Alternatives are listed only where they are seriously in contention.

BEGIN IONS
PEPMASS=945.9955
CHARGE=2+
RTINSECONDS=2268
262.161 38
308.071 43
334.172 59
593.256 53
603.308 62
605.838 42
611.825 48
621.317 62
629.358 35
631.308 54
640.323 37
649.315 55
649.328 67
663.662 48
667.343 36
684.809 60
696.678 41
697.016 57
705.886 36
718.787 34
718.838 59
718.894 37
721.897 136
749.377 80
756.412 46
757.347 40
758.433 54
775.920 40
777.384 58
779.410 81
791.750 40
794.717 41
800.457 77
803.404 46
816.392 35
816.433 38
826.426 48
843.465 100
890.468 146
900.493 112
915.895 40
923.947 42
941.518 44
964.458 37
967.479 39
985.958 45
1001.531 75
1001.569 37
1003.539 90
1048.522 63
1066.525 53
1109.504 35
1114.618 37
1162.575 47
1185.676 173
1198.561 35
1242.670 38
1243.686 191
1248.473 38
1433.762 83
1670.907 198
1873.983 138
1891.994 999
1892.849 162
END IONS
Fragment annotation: 843.465 -> y8; 900.493 -> y9 +G; 1001.531 -> y10 +T; 1114.618 -> y11 +L; 1242.670 -> y13 +GA; 721.897 -> y15²⁺ +SL; 779.410 -> y16²⁺ +N[Deamidated]; 1670.907 -> y17 +I; 334.172 -> b3 +GYI; 649.315 -> b6 +N[Deamidated]SL; 777.384 -> b8 +GA; 890.468 -> b9 +L; 1048.522 -> b11 +TG; 826.426 -> y8-NH3; 631.308 -> b6-H2O; 621.317 -> a6; 749.377 -> a8
Leading candidate: GYIN[Deamidated]SLGALTGGQALQQAK
Confidence: 98%
Lower-ranked matches: none
PTMs: deamidation on N4
Chemical formula: C82H135N23O28
Theoretical neutral mass: 1889.9847 Da
Cleavages seen: 8 of 18
Source protein: Isocitrate lyase (aceA, P0A9G6)
Precursor neutral mass: 1889.976 Da

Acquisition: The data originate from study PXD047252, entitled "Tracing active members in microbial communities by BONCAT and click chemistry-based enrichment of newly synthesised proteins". Species listed for the study: Saccharomyces cerevisiae and Escherichia coli str. K-12 substr. W3110. The study develops a workflow to enrich newly synthesised proteins labelled by BONCAT (azidohomoalanine) using click chemistry and streptavidin affinity capture for metaproteomics. It was tested on a mixture of AHA-labelled E. coli shifted from glucose to lactose and unlabelled yeast. It was then applied to a laboratory biogas reactor community shifted from glucose to ethanol. Sample details: extract: newly synthesised protein eluate (amino acid-blocked streptavidin beads). The digesting enzyme was trypsin. The instrument in this experiment was Bruker Daltonics timsTOF series.